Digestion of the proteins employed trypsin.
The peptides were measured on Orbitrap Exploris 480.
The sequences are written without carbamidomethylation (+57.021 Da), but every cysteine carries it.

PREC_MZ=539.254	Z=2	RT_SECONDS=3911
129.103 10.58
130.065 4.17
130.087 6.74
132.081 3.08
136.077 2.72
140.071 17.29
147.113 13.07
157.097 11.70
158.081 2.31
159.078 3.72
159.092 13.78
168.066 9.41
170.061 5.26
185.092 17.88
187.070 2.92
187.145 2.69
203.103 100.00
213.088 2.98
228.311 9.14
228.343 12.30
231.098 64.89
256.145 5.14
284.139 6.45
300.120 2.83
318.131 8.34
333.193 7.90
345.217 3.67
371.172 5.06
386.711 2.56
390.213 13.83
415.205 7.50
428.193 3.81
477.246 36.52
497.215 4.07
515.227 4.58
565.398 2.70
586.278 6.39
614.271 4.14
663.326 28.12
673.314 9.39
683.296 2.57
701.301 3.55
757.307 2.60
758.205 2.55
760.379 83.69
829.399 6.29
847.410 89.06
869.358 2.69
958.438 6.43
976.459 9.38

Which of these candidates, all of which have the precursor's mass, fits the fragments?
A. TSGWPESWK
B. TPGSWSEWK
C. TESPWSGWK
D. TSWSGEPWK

C
b and y ions with a match: 3 for A, 3 for B, 10 for C and 3 for D.

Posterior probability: 99%
Explained peaks:
  203.103 a2
  847.410 y7
  760.379 y6
  231.098 b2
  477.246 y4
  663.326 y5
  185.092 SP internal
  390.213 y3
  159.092 imm(W)
  147.113 y1
  157.097 SP-CO internal
  129.103 y1-H2O
  976.459 y8
  318.131 b3
  333.193 y2
  415.205 y7-H2O++
  130.087 y1-NH3
  284.139 PW internal
  958.438 y8-H2O
  829.399 y7-H2O
  256.145 PW-CO internal
  371.172 SPW internal
  614.271 PWSGW internal
  428.193 PWSG internal
  213.088 b2-H2O
  300.120 b3-H2O